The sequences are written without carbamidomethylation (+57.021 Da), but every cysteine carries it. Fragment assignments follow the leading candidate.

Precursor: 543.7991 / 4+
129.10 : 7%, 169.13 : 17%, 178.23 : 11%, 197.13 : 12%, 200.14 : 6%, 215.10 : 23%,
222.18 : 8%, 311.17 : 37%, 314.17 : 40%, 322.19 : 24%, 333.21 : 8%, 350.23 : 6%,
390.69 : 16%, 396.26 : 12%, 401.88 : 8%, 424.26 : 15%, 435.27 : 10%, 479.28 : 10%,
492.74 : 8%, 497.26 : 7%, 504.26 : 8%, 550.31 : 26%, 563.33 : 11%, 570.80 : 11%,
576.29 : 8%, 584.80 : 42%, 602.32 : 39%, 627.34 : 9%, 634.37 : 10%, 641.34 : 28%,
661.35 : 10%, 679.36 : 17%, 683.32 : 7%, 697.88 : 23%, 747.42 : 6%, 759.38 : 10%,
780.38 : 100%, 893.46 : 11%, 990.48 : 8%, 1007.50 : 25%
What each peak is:
222.18 → y2 +AK(+4)
350.23 → y3 +Q
479.28 → y4 +E
550.31 → y5 +A
679.36 → y6 +E
322.19 → b3 +AIH
435.27 → b4 +I
563.33 → b5 +Q
634.37 → b6 +A
584.80 → b11++
641.34 → b12++ +L
697.88 → b13++ +L
747.42 → b14++ +V
333.21 → y3-NH3
661.35 → y6-H2O
576.29 → b11-NH3++
Candidate sequences:
#1 AIHIQAENGPHLLVEAEQAK(+4) [99%]
Mods: a SILAC label on K20 | Theoretical neutral mass: 2171.1637 Da | Matched intensity: 36% | Protein match: Hyaluronan and proteoglycan link protein 1 (HAPLN1, P10915) | Protein positions: 29-48 | Organism: Homo sapiens | Order not fixed by the main ion series: A1-H3, E7-H11, A19-K20

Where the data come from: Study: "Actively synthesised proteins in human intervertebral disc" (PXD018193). The origin of the sample is Homo sapiens. Sample details: material: nucleus pulposus; clinical group: adolescent idiopathic scoliosis (young, non-degenerated); treatment: ex vivo explant culture with heavy arginine and lysine in hypoxia (1% oxygen); time: 7 days; medium: arginine- and lysine-free alpha-MEM with 10% dialysed FBS, Arg6 and Lys4. Protease: trypsin. The mass spectrometer used was Orbitrap Fusion Lumos, with HCD as the fragmentation method.